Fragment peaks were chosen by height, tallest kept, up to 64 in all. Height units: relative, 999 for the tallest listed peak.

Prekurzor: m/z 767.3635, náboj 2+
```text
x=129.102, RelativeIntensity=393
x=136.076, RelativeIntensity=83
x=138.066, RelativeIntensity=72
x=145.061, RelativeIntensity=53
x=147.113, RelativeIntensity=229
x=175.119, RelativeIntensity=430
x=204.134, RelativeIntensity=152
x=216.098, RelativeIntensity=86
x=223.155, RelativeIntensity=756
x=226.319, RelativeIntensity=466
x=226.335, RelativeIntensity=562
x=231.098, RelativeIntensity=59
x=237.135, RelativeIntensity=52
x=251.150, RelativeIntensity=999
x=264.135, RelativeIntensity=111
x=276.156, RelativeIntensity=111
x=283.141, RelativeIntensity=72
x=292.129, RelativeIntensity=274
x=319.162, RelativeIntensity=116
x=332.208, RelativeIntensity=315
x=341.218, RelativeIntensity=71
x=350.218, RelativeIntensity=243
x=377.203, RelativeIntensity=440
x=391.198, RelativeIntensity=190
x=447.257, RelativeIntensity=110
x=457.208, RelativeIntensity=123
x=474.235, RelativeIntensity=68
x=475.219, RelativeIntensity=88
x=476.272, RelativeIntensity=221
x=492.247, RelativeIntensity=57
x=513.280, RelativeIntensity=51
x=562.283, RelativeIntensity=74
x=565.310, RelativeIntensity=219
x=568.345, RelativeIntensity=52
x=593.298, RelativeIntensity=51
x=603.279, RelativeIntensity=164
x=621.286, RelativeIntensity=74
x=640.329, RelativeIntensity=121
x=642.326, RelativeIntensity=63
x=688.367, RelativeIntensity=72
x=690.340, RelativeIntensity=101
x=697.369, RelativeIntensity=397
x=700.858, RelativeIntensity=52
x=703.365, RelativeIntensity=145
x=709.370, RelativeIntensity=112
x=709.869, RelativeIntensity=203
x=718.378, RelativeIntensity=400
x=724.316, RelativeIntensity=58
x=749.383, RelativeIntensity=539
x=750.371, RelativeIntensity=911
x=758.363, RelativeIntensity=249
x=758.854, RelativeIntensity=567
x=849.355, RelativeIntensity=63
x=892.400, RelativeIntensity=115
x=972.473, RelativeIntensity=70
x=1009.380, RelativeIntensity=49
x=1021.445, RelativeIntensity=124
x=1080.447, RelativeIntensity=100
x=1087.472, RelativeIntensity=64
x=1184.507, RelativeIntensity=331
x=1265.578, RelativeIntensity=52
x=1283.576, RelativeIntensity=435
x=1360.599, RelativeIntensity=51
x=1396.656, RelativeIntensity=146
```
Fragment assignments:
147.113	y1 +K
204.134	y2 +G
319.162	y3 +D
447.257	y4 +K
562.283	y5 +D
690.340	y6 +Q
892.400	y8 +SD
1021.445	y9 +E
1184.507	y10 +Y
1283.576	y11 +V
1396.656	y12 +L
251.150	b2 +HL
350.218	b3 +V
513.280	b4 +Y
642.326	b5 +E
1087.472	b9
129.102	y1-18
332.208	b3-18
223.155	a2
758.363	precursor-18(2+)
758.854	precursor-17(2+)
136.076	imm. Y
Suggested sequence: HLVYESDQDKDGK [99%]
Chemical formula: C65H100N18O25
Precursor mass error: +1.1 ppm
Backbone bonds with an ion: 11 of 12
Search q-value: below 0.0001
Neutral mass: 1532.712 Da
Order not shown by the fragments: S6-D7

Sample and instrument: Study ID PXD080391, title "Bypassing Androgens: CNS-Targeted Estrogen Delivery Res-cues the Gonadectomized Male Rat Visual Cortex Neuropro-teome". Source organism: Rattus norvegicus. Conditions of this sample: strain: Brown Norway; material: visual cortex; treatment: orchiectomy. The protease here was trypsin. Instrument for these spectra: Orbitrap Exploris 480.